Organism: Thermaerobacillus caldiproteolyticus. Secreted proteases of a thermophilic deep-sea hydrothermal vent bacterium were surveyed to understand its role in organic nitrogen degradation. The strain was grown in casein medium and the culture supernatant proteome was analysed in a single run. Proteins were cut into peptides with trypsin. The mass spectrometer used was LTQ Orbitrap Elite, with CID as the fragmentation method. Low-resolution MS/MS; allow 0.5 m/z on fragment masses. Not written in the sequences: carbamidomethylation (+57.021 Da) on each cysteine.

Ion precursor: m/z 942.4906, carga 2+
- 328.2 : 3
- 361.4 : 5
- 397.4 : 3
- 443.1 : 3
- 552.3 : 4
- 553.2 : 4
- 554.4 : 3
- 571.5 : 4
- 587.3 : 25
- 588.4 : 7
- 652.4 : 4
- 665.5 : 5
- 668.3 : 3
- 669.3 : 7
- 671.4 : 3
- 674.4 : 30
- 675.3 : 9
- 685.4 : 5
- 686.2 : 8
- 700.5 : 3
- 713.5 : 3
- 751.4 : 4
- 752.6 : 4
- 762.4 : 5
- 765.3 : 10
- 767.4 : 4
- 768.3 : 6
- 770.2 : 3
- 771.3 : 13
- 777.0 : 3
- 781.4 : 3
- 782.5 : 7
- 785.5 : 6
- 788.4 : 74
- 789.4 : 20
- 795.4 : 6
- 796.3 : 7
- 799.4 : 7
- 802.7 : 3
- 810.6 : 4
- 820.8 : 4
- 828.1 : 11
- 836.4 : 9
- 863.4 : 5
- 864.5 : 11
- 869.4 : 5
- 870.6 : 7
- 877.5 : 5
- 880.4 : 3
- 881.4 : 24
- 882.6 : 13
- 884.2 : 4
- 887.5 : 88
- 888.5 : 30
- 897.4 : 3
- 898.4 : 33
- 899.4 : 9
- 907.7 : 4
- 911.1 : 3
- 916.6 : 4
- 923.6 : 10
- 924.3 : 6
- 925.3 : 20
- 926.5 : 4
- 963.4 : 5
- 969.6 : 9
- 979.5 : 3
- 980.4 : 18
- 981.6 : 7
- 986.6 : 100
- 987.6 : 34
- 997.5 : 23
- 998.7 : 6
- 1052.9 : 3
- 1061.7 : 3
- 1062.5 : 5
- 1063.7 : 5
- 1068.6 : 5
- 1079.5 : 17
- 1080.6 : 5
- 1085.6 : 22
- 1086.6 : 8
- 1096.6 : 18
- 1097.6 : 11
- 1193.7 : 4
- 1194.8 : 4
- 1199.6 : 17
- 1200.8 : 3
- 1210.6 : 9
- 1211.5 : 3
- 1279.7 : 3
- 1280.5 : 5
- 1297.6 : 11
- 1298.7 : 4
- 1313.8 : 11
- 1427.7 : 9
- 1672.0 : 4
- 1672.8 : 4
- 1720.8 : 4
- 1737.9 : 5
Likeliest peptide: IVDENNNVVVNSPETIK
Match confidence: very high, 99%
Mods: none; Elemental formula: C80H134N22O30; Precursor error: +1.6 ppm; Share of listed intensity explained: 74%; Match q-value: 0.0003; Protein match: Multiple sugar transport system substrate-binding protein (HNR31_001587, A0A7V9Z6D5); Species: Thermaerobacillus caldiproteolyticus; Residues the ladder does not order: I1-V2, P13-E14, T15-I16
Annotated peaks:
328.2 → b3
361.4 → y3
553.2 → b5-H2O
587.3 → y5
588.4 → y5 13C
668.3 → b6-NH3
674.4 → y6
675.3 → y6 13C
685.4 → b6
771.3 → a7 or y7-NH3
781.4 → b7-H2O
782.5 → b7-NH3
788.4 → y7
789.4 → y7 13C
799.4 → b7
836.4 → y15^2
869.4 → y8-H2O
880.4 → b8-H2O
881.4 → b8-NH3
887.5 → y8
888.5 → y8 13C
898.4 → b8
899.4 → b8 13C
979.5 → b9-H2O
980.4 → b9-NH3
986.6 → y9
987.6 → y9 13C
997.5 → b9
998.7 → b9 13C
1079.5 → b10-NH3
1080.6 → b10-NH3 13C
1085.6 → y10
1086.6 → y10 13C
1096.6 → b10
1097.6 → b10 13C
1193.7 → b11-NH3
1194.8 → b11-NH3 13C
1199.6 → y11
1200.8 → y11 13C
1210.6 → b11
1211.5 → b11 13C
1279.7 → b12-H2O
1280.5 → b12-NH3
1297.6 → b12
1298.7 → b12 13C
1313.8 → y12
1427.7 → y13
1672.0 → y15
1672.8 → y15 13C
1720.8 → b16-NH3
1737.9 → b16